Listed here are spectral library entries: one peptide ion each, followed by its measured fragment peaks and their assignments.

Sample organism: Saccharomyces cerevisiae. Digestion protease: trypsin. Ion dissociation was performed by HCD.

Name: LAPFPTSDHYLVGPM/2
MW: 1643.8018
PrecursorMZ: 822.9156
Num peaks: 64
104.054 6 imm M
110.072 6 imm H
120.082 23 imm F
127.088 15 GP-CO internal
129.103 11
136.077 13 imm Y
147.114 8
155.083 25 GP internal
157.135 16 a2
169.099 7 AP internal
173.130 6
173.503 16
173.512 22
175.121 8
185.094 8
185.130 12 b2
201.126 9
215.141 9
217.136 100 PF-CO internal
228.137 6
243.137 11
245.131 53 PF internal
246.159 6
247.114 95 y2
282.184 15 b3
287.178 6
304.136 80 y3
350.223 15
401.259 8
403.205 14 y4
473.214 11
529.757 13
538.232 9 PTSDH internal
608.794 26 y11++
701.296 20 PTSDHY internal
730.855 13 y13++
782.353 7
787.411 7
814.382 29
816.409 6 y7
886.478 7
913.451 62
945.422 10
970.473 32
979.430 7
987.523 6
1058.505 20
1060.521 9
1067.016 8
1087.550 6
1100.611 9
1119.529 6 y10
1129.549 9 b10
1157.574 37
1180.574 6
1181.576 12
1198.569 6 y11-H2O
1214.599 18
1216.579 80 y11
1228.607 6
1242.627 9 b11
1341.697 13 b12
1363.647 6 y12
1398.716 8 b13
Confidence in the match: firm

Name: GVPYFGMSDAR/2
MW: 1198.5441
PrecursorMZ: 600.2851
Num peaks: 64
86.097 51
102.056 8
110.072 12
120.082 100 imm F
129.103 44 a2
130.087 7
136.077 23 imm Y
147.114 14
157.135 46
169.135 9
173.130 9
173.510 15
175.121 10 y1
185.130 14
185.167 7
187.146 6
197.131 9
199.110 11
199.183 9
201.126 37
215.141 24
226.121 11
227.105 8
227.178 7
229.120 67
233.131 45
243.148 6
246.159 22 y2
247.110 17
258.147 8
261.126 27
265.121 28
276.158 7
342.134 13
342.206 14
356.161 10
374.218 8
377.736 7
378.238 20
443.255 8
444.258 8
453.239 6
453.572 9
487.304 6
519.225 6
522.240 24 y9++
558.342 13
559.344 15
636.284 27 y6
679.353 36
679.855 41
753.387 8
754.464 45
755.467 87
783.353 60 y7
855.512 7
856.516 18
903.486 6
946.418 23 y8
969.601 19
970.603 22
1043.472 14 y9
1135.515 6
1136.519 12
Confidence in the match: firm